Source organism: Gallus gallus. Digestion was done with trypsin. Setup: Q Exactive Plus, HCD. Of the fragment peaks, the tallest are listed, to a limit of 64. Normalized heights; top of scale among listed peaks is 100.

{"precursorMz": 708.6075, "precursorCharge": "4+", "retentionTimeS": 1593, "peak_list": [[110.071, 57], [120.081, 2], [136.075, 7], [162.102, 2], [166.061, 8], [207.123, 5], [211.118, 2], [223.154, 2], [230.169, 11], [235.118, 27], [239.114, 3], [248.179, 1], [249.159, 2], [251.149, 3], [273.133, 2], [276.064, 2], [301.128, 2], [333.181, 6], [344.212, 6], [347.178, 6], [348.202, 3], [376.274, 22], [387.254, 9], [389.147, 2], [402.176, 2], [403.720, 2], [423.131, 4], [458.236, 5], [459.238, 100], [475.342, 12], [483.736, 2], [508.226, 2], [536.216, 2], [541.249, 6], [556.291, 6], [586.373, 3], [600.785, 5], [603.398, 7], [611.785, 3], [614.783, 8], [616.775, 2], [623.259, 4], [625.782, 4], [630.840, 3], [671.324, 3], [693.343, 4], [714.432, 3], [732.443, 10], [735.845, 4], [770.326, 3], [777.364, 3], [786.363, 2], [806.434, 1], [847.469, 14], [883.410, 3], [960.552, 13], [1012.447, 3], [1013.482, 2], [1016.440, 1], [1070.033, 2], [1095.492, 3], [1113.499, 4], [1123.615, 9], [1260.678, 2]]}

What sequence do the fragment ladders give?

A neutral mass of 2830.401 Da follows from the precursor at m/z 708.6075 with charge 4+.

y-ion series, C-terminus onward, starting at 19.018 (water plus a proton):
y1 376.274: +357.256 = K(+229.16)
y2 475.342: +99.068 = V
y3 603.398: +128.056 = Q
y4 732.443: +129.045 = E
y5 847.469: +115.026 = D
y6 960.552: +113.083 = L/I
y7 1123.615: +163.063 = Y
y8 1260.678: +137.063 = H
Spacing between the final y ion and MH+: 1570.73 = residues not identified by this step

With a proton (1.007) as the starting point, the b ladder from the N-terminus reads:
b1 344.212: +343.205 = N with the terminal +229.16
b2 459.238: +115.026 = D
b3 556.291: +97.053 = P
b4 693.343: +137.052 = H
b5 806.434: +113.091 = L/I

Across the two ladders, b 806.434 to the complement of y 1260.678: 765.30 = residues not identified by this step

These steps get as far as [+229.1629]-NDPHL<765.30>HYLDEQVK[+229.1629], leaving the gaps open. Mass does not tell L from I, so L stands for either.

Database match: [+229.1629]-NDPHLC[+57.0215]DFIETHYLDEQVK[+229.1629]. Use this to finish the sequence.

The gap of 765.30 is C[+57.0215]DFIET, calculated 765.300.
Calculated mass 2830.400 Da; observed 2830.401 Da.

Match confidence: confident, 99%
Fragment matches:
- 110.071: imm. H
- 120.081: imm. F
- 136.075: imm. Y
- 207.123: int(PH-CO)
- 211.118: int(TH-CO)
- 223.154: int(HL-CO)
- 230.169: tag ion
- 235.118: int(PH)
- 239.114: int(TH)
- 251.149: int(HL)
- 273.133: int(HY-CO)
- 276.064: int(C[+57.0215]D)
- 301.128: int(HY)
- 344.212: b1
- 347.178: b4²⁺
- 348.202: int(PHL)
- 376.274: y1
- 389.147: int(LC[+57.0215]D)
- 402.176: int(THY)
- 403.720: b5²⁺
- 423.131: int(C[+57.0215]DF)
- 459.238: b2
- 475.342: y2
- 483.736: b6²⁺
- 536.216: int(LC[+57.0215]DF)
- 541.249: b7²⁺
- 556.291: b3
- 586.373: y3-NH3
- 603.398: y3
- 614.783: b8²⁺
- 623.259: int(PHLC[+57.0215]D)
- 630.840: y8²⁺
- 671.324: b9²⁺
- 693.343: b4
- 714.432: y4-H2O
- 732.443: y4
- 735.845: b10²⁺
- 770.326: int(PHLC[+57.0215]DF)
- 777.364: b11-H2O²⁺
- 786.363: b11²⁺
- 806.434: b5
- 847.469: y5
- 960.552: y6
- 1013.482: y14²⁺
- 1070.033: y15²⁺
- 1123.615: y7
- 1260.678: y8